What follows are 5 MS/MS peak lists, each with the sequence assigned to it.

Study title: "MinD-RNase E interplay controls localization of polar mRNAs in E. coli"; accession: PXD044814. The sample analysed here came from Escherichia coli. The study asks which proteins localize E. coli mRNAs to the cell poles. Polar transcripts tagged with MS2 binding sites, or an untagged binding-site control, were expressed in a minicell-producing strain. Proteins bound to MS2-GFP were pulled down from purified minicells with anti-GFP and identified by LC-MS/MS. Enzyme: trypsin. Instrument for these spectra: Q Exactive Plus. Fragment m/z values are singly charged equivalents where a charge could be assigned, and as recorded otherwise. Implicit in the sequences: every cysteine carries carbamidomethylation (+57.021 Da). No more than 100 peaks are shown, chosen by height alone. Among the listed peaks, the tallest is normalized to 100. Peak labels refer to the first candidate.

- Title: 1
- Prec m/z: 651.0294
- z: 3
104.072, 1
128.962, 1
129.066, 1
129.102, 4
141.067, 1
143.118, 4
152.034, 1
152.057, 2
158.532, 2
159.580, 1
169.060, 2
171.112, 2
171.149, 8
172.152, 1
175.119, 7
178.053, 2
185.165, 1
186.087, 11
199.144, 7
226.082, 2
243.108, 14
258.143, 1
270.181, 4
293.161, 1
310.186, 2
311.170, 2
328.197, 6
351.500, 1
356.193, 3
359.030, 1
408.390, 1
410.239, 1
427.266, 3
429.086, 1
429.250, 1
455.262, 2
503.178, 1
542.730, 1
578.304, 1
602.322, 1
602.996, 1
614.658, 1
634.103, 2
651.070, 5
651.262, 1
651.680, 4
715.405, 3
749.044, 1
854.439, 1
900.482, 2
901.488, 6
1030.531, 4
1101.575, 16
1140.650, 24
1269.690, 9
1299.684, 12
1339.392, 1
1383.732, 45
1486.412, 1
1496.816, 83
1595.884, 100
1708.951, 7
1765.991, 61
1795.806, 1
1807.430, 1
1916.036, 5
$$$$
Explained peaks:
  175.119 y1
  429.250 y7 2+
  1140.650 y10
  1269.690 y11
  1383.732 y12
  1496.816 y13
  1595.884 y14
  1765.991 y16
  186.087 b2
  243.108 b3
  356.193 b4
  455.262 b5
  169.060 b2-NH3
  226.082 b3-NH3
  328.197 a4
  427.266 a5
  143.118 internal GI-CO
  171.112 internal GI
  171.149 internal VV-CO
  199.144 internal VV
  270.181 internal GIV
  172.152 internal VV-CO isotope
Rank 1: GQGIVLNEPSVVAIRQDR
Conf.: 0.90

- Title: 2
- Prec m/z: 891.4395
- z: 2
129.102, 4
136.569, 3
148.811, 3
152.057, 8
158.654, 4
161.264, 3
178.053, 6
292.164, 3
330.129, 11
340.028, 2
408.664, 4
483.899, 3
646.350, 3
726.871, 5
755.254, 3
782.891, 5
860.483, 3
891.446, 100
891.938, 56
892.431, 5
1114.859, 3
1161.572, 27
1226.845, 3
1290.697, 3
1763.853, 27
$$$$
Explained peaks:
  646.350 y5
  860.483 y7
  1161.572 y9
  726.871 y11 2+
  330.129 b3
  782.891 y12-NH3 2+
Rank 1: EAEYKDWTIEQITR
Conf.: 0.90

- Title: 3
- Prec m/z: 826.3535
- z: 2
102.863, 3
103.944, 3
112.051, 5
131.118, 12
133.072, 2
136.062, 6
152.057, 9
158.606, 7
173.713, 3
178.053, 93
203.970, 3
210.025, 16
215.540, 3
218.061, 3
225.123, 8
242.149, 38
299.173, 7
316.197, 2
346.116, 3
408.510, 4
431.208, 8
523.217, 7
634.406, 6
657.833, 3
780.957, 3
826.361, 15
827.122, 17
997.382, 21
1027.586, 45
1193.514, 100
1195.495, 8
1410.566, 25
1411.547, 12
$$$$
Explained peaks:
  523.217 y4
  997.382 y8
  1193.514 y10
  1410.566 y12
  242.149 b2
  299.173 b3
  225.123 b2-NH3
  826.361 precursor 2+
  218.061 internal GC
  346.116 internal QGC
Rank 1: LQGCPVGCAWCDTK
Conf.: 0.90

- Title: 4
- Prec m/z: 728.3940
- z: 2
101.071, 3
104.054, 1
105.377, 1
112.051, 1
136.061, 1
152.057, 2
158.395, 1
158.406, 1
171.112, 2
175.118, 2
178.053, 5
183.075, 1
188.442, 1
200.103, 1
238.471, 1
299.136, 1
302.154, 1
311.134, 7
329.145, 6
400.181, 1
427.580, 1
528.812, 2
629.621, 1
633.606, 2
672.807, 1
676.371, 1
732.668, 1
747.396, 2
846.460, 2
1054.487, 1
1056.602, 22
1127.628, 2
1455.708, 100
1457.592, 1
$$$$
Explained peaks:
  676.371 y7
  747.396 y8
  846.460 y9
  1056.602 y11
  528.812 y11 2+
  1127.628 y12
  329.145 b3
  400.181 b4
  183.075 b2-H2O
  311.134 b3-H2O
  101.071 imm Q
Rank 1: EAQAPIVAITGSNGK
Conf.: 0.90

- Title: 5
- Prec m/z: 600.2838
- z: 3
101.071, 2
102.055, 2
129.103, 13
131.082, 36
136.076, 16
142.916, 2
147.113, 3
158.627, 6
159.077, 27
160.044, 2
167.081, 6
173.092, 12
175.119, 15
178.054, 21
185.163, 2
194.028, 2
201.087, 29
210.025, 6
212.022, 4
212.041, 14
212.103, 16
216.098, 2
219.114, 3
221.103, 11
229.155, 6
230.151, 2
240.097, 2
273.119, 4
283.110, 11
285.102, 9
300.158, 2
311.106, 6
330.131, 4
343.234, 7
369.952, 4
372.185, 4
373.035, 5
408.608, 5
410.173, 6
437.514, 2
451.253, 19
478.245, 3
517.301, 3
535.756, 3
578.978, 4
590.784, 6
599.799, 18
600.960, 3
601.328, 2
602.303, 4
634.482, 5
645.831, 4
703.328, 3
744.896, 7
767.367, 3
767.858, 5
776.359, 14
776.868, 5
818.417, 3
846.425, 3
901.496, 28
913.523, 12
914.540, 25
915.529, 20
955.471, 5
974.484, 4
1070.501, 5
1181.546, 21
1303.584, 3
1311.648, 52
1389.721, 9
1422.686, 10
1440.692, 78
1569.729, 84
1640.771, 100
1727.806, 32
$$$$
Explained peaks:
  175.119 y1
  818.417 y6
  955.471 y7
  478.245 y7 2+
  1070.501 y8
  535.756 y8 2+
  1311.648 y10
  1440.692 y11
  1569.729 y12
  1640.771 y13
  1727.806 y14
  159.077 b2
  1181.546 y9-NH3
  590.784 y9-H2O 2+
  1422.686 y11-H2O
  776.359 y12-H2O 2+
  212.103 b3-H2O
  131.082 a2
  173.092 internal AE-CO
  201.087 internal AE
  330.131 internal AEE
  101.071 imm Q
  102.055 imm E
  776.868 y12-H2O 2+ isotope
Rank 1: ASAEEIQDHQCEILR
Conf.: 0.99